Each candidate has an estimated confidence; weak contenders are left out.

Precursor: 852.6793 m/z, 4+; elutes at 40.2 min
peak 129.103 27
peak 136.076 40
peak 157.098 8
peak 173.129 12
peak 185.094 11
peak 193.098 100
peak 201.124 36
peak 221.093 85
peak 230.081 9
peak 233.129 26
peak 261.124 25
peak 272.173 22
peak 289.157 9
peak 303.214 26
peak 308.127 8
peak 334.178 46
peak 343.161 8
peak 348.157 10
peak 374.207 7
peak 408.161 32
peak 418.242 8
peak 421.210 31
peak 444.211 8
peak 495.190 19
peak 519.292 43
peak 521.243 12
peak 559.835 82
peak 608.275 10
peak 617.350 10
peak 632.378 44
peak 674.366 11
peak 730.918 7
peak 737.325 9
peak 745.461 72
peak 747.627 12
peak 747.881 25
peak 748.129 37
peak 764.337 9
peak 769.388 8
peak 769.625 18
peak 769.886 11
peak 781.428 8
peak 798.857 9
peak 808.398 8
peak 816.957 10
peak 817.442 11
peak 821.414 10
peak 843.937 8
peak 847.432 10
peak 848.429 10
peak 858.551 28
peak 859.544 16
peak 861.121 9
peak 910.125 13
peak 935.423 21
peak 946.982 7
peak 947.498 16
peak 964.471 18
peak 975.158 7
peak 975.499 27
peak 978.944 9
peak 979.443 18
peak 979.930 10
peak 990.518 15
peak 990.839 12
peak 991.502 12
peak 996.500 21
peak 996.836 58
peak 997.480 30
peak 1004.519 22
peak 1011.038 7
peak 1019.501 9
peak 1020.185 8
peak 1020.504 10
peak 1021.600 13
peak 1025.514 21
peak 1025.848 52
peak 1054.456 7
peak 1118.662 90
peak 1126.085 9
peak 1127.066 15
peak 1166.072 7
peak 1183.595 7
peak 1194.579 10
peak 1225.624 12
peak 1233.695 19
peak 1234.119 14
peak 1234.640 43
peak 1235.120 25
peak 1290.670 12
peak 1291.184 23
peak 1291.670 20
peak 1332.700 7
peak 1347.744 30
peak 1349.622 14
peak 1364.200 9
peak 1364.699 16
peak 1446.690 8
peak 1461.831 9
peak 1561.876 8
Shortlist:
#1 GYISPYM[Oxidation]ITDTEKMEATLNDPYILITDRK	leaning
Peak identities: 129.103: y1-H2O, 136.076: imm(Y), 157.098: SP-CO internal, 173.129: IS-CO internal, 185.094: SP internal, 193.098: a2, 201.124: IS internal, 221.093: b2, 233.129: PY-CO internal, 261.124: PY internal, 303.214: y2, 334.178: b3, 343.161: LND internal, 348.157: SPY internal, 374.207: PYI internal, 408.161: PYM[Oxidation] internal, 418.242: y3, 421.210: b4, 444.211: TLND internal, 495.190: SPYM[Oxidation] internal, 519.292: y4, 521.243: PYM[Oxidation]I internal, 559.835: y9²⁺, 617.350: y10²⁺, 632.378: y5, 674.366: y11²⁺, 730.918: y12²⁺, 737.325: PYM[Oxidation]ITD internal, 745.461: y6, 769.388: y26⁴⁺, 781.428: y13²⁺, 816.957: y14²⁺, 848.429: precursor-NH3⁴⁺, 858.551: y7, 946.982: y16²⁺, 996.500: y25³⁺, 996.836: y25³⁺ M+1, 1011.038: y17²⁺, 1021.600: y8, 1025.514: y26³⁺, 1025.848: y26³⁺ M+1, 1118.662: y9, 1126.085: y19²⁺, 1183.595: y20²⁺, 1194.579: b11-CH4SO, 1225.624: y21-NH3²⁺, 1233.695: y10, 1234.119: y21²⁺, 1290.670: y22²⁺, 1347.744: y11, 1364.200: y23²⁺, 1364.699: y23²⁺ M+1, 1561.876: y13

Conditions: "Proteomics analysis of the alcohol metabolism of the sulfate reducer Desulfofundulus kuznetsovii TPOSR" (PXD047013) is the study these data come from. The sample originates from Desulfofundulus sp. TPOSR. Cell pellets sonicated in Tris-HCl, reduced (DTT), denatured (urea), alkylated (acrylamide), protein aggregation capture on magnetic beads, trypsin digestion, C8 cleanup; nanoLC C18 50 min gradient, Orbitrap Exploris 480 MS/MS, label-free quantification. Experimental condition: strain: TPOSR (DSM 110707); genome: GCF_011393055.1; material: cells; treatment: lactate (20 mM) as electron donor; time: mid-exponential phase. The sample was digested using trypsin. Setup: Orbitrap Exploris 480, HCD.